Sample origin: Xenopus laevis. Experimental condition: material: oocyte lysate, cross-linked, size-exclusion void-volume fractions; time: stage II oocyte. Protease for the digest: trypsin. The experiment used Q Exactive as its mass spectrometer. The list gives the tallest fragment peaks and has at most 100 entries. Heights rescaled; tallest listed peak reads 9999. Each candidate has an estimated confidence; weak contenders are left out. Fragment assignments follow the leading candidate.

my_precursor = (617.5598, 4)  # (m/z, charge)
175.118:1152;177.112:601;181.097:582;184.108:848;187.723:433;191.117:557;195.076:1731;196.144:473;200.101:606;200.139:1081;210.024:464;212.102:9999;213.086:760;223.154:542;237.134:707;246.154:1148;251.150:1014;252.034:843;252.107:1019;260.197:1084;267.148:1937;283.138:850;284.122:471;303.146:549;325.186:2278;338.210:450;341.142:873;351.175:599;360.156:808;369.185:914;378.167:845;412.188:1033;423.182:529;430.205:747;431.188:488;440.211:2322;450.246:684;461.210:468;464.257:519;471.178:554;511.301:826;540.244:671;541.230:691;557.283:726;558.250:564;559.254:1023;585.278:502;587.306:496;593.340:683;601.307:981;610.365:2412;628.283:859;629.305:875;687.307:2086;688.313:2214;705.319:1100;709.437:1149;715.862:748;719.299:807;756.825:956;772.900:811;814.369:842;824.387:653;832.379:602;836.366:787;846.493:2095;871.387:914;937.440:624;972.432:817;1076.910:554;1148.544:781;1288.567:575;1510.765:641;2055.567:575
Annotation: y2 +IK 260.20; y4 +NH 511.30; y5 +V 610.37; y6 +V 709.44; y7 +H 846.49; y13 2+ 772.90; b3 +AGA 200.10; b6 +QTE 558.25; b7 +F 705.32; y5-NH3 593.34; y12-NH3 2+ 715.86; b5-NH3 412.19; b6-H2O 540.24; b6-NH3 541.23; b7-H2O 687.31; b16-NH3 2+ 871.39; int. APN 283.14; int. PNI 325.19; int. VNH 351.18; int. TEF-H2O 360.16; int. TEF 378.17; int. FAPN 430.21; int. PNID 440.21; int. HVVN 450.25; int. VNHI 464.26
Sequence: AGAQTEFFAPNIDQMHVVNHIK
Estimated confidence: good
Other possibilities: none
PTMs: none
Calculated monoisotopic mass: 2466.2114 Da
Precursor error: -0.5 ppm
Bonds covered: 9 of 21
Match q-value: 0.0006
Protein: DJ-1/PfpI domain-containing protein (XELAEV_18038698mg, A0A974C6H4)
Organism: Xenopus laevis